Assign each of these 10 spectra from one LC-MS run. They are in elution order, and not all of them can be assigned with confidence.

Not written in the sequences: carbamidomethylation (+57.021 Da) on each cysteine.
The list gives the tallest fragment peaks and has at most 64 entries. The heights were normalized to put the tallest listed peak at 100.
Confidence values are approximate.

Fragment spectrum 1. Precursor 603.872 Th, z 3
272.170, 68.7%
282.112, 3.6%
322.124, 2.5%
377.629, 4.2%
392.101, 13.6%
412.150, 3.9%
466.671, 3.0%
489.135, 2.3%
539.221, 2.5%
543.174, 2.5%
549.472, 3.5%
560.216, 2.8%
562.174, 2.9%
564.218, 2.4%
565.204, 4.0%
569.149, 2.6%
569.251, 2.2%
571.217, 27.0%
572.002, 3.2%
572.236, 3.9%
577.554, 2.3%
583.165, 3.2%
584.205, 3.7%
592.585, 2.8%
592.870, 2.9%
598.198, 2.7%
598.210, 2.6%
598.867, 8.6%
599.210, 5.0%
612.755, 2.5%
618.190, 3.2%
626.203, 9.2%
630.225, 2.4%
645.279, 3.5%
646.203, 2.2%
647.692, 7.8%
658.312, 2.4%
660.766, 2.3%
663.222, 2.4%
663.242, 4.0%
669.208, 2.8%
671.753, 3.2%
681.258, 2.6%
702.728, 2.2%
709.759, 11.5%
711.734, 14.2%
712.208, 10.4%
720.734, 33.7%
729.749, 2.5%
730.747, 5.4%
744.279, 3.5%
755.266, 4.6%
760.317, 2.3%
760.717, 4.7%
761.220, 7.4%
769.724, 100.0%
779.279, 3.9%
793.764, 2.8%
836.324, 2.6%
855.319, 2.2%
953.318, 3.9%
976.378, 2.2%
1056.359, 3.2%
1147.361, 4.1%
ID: HSS[+79.9663]PHQS[+79.9663]EDEEDPR (probable); alternatively HS[+79.9663]SPHQS[+79.9663]EDEEDPR (unlikely)
Mods: phosphorylation on S3 and phosphorylation on S7; Precursor neutral mass: 1808.594 Da
Assigned peaks (first sequence): y2+ at 272.170; b6++ at 377.629; b3+ at 392.101; b7-H3PO4++ at 412.150; parent-H3PO4+++ at 571.217; b9++ at 583.165; y9-NH3++ at 584.205; parent-NH3+++ at 598.198; a5+ at 598.210; b5+ at 626.203; y5+ at 645.279; b10++ at 647.692; y11-H3PO4++ at 660.766; b11-H3PO4++ at 663.222; y11++ at 709.759; b11++ at 712.208; b12-H3PO4++ at 720.734; y12-H3PO4++ at 744.279; y6+ at 760.317; b12-H2O++ at 760.717; b12-NH3++ at 761.220; b12++ at 769.724; y8+ at 1056.359

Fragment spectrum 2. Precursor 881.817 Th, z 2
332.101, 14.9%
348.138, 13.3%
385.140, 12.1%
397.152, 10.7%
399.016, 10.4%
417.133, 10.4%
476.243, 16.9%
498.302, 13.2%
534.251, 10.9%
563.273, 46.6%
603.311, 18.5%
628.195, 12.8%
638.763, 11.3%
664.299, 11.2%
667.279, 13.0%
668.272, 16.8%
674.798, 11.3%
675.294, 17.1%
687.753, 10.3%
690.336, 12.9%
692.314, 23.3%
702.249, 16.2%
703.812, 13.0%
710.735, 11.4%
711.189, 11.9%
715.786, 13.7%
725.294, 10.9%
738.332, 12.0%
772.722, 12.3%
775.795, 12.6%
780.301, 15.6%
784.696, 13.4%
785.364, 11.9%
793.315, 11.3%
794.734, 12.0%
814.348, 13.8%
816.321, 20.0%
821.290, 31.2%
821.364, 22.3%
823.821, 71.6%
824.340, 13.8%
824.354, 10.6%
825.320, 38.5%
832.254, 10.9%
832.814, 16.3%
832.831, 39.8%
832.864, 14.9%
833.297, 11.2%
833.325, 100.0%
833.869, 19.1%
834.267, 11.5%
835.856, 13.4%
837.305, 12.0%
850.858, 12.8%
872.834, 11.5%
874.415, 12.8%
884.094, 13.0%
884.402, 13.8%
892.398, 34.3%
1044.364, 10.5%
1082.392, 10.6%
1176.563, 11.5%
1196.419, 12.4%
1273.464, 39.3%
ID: ESDGAS[+79.9663]DEAEESGSQGK (probable)
Mods: phosphorylation on S6; Precursor neutral mass: 1761.619 Da
Assigned peaks: b3+ at 332.101; y5+ at 476.243; y6+ at 563.273; y13-H3PO4++ at 638.763; y14-H3PO4++ at 667.279; y7-NH3+ at 675.294; y13++ at 687.753; y7+ at 692.314; y8+ at 821.364; parent-H3PO4++ at 832.831; y9+ at 892.398

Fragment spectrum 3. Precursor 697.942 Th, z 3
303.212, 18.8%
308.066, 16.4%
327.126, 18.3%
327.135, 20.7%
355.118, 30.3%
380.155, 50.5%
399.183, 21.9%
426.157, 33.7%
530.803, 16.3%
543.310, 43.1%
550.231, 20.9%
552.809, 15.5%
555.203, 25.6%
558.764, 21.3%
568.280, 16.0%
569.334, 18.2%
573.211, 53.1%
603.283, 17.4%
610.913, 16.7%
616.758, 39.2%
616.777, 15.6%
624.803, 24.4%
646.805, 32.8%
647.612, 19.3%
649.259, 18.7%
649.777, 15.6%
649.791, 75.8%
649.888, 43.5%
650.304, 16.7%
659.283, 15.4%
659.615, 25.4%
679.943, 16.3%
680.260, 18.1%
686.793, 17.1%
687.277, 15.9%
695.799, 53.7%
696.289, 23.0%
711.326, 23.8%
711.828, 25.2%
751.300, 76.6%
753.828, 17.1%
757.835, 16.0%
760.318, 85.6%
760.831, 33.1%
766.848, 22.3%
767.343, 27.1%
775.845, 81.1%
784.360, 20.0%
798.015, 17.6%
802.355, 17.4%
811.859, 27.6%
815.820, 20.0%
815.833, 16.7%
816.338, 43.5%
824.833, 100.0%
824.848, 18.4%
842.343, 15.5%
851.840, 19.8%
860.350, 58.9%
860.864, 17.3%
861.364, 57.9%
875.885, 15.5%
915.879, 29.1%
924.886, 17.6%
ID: EGGEAEESATDTTS[+79.9663]ETNKR (unlikely); alternatively EGGEAEESATDT[+79.9663]TSETNKR (unlikely); alternatively EGGEAEESATDTT[+79.9663]SETNKR (unlikely); alternatively EGGEAEESAT[+79.9663]DTTSETNKR (unlikely)
Precursor neutral mass: 2090.804 Da
Assigned peaks (first sequence): y2+ at 303.212; b4-H2O+ at 355.118; b5-H2O+ at 426.157; b6-H2O+ at 555.203; b6+ at 573.211; y11-H3PO4++ at 603.283; y10++ at 616.758; y12-H3PO4++ at 646.805; y12-H2O++ at 686.793; y12-NH3++ at 687.277; y12++ at 695.799; y13-H3PO4++ at 711.326; y13-H3PO4++ M+1 at 711.828; y13-H2O++ at 751.300; y13++ at 760.318; y14-H3PO4++ at 775.845; y14-H2O++ at 815.833; y14++ at 824.833; y15-NH3++ at 851.840; y15++ at 860.350; y16-H3PO4++ at 875.885; y16-H2O++ at 915.879; y16++ at 924.886

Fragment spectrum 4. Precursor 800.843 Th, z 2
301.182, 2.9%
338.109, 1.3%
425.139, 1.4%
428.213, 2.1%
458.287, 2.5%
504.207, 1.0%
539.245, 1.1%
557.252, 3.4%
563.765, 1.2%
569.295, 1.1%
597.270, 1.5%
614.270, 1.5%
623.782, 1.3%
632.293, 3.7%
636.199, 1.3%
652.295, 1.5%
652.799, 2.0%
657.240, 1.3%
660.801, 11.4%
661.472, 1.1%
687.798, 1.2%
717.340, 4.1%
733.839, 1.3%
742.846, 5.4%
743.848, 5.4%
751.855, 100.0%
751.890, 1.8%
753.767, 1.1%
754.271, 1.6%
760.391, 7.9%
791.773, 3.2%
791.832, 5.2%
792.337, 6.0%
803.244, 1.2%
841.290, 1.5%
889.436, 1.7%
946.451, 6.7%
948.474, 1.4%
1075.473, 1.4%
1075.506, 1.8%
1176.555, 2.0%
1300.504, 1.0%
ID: S[+79.9663]LGSTEGESESRPGK (confident)
Mods: phosphorylation on S1; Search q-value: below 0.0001; Precursor neutral mass: 1599.671 Da
Assigned peaks: y3+ at 301.182; b3+ at 338.109; b4+ at 425.139; b5-H3PO4+ at 428.213; b6-H3PO4+ at 557.252; b7-H3PO4+ at 614.270; y12-NH3++ at 623.782; y12++ at 632.293; y13-NH3++ at 652.295; y13-NH3++ M+1 at 652.799; y13++ at 660.801; y14++ at 717.340; parent-H3PO4++ at 751.855; y7+ at 760.391; parent-H2O++ at 791.832; parent-NH3++ at 792.337; b8+ at 841.290; y8+ at 889.436; y9+ at 946.451; y10+ at 1075.506; y11+ at 1176.555; b12+ at 1300.504

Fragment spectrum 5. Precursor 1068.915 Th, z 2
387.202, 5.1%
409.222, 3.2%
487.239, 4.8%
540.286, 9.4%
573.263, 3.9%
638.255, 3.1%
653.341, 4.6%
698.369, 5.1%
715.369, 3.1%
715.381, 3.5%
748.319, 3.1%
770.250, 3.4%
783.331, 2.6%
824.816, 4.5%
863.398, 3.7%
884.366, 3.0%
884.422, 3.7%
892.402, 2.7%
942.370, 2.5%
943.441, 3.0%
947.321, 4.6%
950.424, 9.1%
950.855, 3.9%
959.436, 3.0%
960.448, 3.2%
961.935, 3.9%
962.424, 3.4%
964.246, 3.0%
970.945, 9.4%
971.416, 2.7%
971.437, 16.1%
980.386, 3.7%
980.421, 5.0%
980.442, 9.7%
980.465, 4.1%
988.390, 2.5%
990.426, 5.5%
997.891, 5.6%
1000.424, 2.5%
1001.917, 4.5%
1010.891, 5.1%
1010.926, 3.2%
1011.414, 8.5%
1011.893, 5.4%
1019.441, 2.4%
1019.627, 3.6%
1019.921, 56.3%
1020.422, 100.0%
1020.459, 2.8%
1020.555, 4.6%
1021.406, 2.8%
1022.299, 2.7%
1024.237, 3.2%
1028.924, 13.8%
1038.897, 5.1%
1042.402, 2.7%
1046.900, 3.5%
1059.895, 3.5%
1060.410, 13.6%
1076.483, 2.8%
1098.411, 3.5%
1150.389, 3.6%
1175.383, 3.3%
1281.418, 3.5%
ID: ASVRGS[+79.9663]SEEDEDART[+79.9663]PDR (unlikely); alternatively AS[+79.9663]VRGSSEEDEDART[+79.9663]PDR (unlikely); alternatively ASVRGSS[+79.9663]EEDEDART[+79.9663]PDR (unlikely)
Precursor neutral mass: 2135.815 Da
Assigned peaks (first sequence): y3+ at 387.202; b6-H3PO4+ at 540.286; b6+ at 638.255; b10-H3PO4+ at 1000.424; parent-H3PO4++ at 1019.921; parent-H3PO4++ M+1 at 1020.422; y8-H2O+ at 1021.406; parent-H2O++ at 1059.895; parent-NH3++ at 1060.410; b10+ at 1098.411

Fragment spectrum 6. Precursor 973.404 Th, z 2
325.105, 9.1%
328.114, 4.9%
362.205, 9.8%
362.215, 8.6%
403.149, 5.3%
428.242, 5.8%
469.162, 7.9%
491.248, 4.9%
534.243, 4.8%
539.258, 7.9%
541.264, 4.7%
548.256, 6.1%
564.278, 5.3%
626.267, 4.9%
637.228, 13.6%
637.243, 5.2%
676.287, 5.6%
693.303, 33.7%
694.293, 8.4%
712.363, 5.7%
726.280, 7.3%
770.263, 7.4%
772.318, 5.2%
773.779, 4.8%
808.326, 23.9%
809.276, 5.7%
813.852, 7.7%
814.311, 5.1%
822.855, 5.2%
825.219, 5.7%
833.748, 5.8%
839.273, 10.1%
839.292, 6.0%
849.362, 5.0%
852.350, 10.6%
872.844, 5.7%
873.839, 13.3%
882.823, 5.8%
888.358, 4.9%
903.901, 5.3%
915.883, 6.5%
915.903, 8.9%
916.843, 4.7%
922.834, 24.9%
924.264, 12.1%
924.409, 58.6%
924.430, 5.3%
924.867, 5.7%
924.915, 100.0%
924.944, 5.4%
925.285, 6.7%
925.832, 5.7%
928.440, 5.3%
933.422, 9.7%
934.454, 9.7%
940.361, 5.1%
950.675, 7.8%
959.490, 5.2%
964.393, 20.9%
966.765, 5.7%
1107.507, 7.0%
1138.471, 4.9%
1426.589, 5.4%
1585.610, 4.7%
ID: RS[+79.9663]PTDSDVSLDSEDSGAK (likely); alternatively RSPT[+79.9663]DSDVSLDSEDSGAK (unlikely)
Precursor neutral mass: 1944.793 Da
Assigned peaks (first sequence): y4+ at 362.205; b3-H2O+ at 403.149; b5-H3PO4+ at 539.258; b5+ at 637.228; y7-NH3+ at 676.287; y7+ at 693.303; b13-H2O++ at 726.280; y8+ at 808.326; b7+ at 839.292; parent-H3PO4++ at 924.409; parent-H3PO4++ M+1 at 924.915; parent-H2O++ at 964.393; y11+ at 1107.507; b10+ at 1138.471

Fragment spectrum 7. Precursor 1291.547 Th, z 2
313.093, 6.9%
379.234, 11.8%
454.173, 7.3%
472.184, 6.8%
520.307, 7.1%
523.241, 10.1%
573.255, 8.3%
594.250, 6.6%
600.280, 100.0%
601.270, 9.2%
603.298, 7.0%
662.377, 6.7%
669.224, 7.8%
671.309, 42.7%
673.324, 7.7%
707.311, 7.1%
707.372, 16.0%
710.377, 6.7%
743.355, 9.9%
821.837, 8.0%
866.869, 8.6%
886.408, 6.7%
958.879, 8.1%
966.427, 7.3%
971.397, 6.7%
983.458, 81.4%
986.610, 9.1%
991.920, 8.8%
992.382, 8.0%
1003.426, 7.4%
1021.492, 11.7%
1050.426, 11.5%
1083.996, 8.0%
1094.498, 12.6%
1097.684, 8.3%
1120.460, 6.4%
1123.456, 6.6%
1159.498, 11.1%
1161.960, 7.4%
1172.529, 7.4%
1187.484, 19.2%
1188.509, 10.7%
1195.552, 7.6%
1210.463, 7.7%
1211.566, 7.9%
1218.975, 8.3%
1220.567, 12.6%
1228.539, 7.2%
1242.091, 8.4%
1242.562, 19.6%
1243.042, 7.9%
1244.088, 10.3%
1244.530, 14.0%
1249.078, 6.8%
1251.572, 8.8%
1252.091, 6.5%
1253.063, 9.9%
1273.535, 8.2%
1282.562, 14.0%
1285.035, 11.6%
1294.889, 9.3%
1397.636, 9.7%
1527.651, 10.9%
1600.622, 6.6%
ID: YCRPESQEHPEADPGSAAPY[+79.9663]LK (probable)
Mods: phosphorylation on Y20; Precursor neutral mass: 2581.079 Da
Assigned peaks: PY[+79.9663]L internal at 454.173; y4+ at 600.280; y5+ at 671.309; y8+ at 886.408; y9-NH3+ at 966.427; y9+ at 983.458; b18++ at 991.920; y18++ at 1003.426; b8+ at 1050.426; a9+ at 1159.498; b20++ at 1161.960; b9+ at 1187.484; parent-H3PO4++ at 1242.562; parent-H2O++ at 1282.562

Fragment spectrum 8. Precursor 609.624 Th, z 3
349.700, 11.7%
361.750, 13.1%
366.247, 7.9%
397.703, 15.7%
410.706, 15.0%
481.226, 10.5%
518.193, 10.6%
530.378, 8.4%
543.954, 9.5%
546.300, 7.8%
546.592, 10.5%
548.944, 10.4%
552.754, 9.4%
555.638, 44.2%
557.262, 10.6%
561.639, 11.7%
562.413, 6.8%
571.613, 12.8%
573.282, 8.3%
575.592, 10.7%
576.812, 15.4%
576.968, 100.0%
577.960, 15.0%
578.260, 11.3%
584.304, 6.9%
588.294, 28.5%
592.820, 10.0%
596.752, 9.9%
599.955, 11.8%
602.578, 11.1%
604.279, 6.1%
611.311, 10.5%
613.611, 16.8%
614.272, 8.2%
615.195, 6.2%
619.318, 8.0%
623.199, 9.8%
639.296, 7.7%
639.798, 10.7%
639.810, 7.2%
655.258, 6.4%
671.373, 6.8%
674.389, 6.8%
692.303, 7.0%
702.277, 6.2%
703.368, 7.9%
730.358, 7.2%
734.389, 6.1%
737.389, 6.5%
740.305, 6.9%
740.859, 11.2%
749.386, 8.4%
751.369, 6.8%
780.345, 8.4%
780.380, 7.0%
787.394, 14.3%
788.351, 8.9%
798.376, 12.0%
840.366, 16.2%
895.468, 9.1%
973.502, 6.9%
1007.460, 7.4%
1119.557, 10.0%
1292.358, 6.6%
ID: LRLS[+79.9663]NRPAFM[+15.9949]PSEGR (probable)
Mods: phosphorylation on S4 and oxidation on M10; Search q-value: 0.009; Precursor neutral mass: 1825.850 Da
Assigned peaks: b3-NH3+ at 366.247; b6++ at 410.706; y10-H2O++ at 573.282; parent-H3PO4+++ at 576.968; parent-CH4SO+++ at 588.294; b10-H3PO4++ at 592.820; y11++ at 639.296; y11++ M+1 at 639.798; y6+ at 692.303; y13-H3PO4++ at 730.358; b13-H3PO4++ at 749.386; b13++ at 798.376; y9+ at 1007.460

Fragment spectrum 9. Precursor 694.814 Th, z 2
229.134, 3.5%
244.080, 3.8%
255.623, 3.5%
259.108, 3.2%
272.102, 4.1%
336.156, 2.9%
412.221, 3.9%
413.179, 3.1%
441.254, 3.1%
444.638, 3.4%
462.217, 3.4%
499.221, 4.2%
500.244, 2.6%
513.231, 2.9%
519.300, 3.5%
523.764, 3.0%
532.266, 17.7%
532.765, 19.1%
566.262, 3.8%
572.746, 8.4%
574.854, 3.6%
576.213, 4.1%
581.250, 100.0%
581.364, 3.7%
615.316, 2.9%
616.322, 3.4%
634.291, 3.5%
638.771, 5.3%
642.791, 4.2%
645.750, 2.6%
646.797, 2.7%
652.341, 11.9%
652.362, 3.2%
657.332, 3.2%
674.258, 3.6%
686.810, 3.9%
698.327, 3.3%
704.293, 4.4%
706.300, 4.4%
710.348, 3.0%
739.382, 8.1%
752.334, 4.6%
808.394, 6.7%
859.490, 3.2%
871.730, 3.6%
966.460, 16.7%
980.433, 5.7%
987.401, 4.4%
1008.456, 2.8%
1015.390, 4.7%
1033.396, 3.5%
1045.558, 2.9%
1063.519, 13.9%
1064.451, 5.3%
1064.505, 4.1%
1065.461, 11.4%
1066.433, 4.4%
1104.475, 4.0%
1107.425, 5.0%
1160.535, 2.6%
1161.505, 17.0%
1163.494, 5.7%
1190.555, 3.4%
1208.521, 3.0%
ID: LNPSAS[+79.9663]SPNFFK (probable); alternatively LNPSASS[+79.9663]PNFFK (unlikely)
Mods: phosphorylation on S6; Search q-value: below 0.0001; Precursor neutral mass: 1387.613 Da
Assigned peaks (first sequence): b4+ at 412.221; y3+ at 441.254; y10-H3PO4++ at 532.266; y10-H3PO4++ M+1 at 532.765; y10-NH3++ at 572.746; y10++ at 581.250; y6+ at 739.382; y7-H3PO4+ at 808.394; y10-H3PO4+ at 1063.519; y9+ at 1064.451; y10+ at 1161.505

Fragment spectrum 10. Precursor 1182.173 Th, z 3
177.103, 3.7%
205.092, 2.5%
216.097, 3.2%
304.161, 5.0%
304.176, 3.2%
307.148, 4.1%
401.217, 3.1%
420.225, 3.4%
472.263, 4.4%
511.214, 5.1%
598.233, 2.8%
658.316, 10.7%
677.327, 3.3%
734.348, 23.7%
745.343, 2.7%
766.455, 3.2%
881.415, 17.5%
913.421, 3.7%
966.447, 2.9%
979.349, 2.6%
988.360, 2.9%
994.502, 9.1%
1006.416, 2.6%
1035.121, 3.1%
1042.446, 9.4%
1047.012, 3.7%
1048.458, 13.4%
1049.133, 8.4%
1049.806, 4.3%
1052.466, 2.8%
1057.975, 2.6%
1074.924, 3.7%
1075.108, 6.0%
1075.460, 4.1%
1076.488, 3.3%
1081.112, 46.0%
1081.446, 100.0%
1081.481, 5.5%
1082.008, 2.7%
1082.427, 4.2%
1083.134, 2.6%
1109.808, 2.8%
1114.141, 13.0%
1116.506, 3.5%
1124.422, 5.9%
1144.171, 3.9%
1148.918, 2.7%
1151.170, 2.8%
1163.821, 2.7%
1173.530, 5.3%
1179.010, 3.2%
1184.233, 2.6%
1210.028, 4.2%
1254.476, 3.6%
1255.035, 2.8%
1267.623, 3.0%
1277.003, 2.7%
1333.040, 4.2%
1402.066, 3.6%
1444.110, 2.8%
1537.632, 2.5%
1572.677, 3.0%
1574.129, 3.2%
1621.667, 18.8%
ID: GFVPAGESSS[+79.9663]EAGGENYKDADECLLFGQEICK (possible); alternatively GFVPAGESS[+79.9663]SEAGGENYKDADECLLFGQEICK (possible); alternatively GFVPAGES[+79.9663]SSEAGGENYKDADECLLFGQEICK (unlikely); alternatively GFVPAGESSSEAGGENY[+79.9663]KDADECLLFGQEICK (unlikely)
Precursor neutral mass: 3543.497 Da
Assigned peaks (first sequence): a2+ at 177.103; b3+ at 304.161; y2+ at 307.148; b4+ at 401.217; y3+ at 420.225; b5+ at 472.263; b7+ at 658.316; y5+ at 677.327; y6+ at 734.348; b8+ at 745.343; y7+ at 881.415; y15++ at 913.421; y8+ at 994.502; b21++ at 1074.924; y29+++ at 1081.112; y29+++ M+1 at 1081.446; y30+++ at 1114.141; y18++ at 1116.506; y20++ at 1173.530; y10+ at 1267.623; y25++ at 1444.110; b17-H3PO4+ at 1621.667

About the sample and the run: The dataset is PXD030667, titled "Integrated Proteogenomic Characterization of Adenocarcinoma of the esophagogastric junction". Material from Homo sapiens was analysed. Digestion was done with trypsin. The data come from autoflex.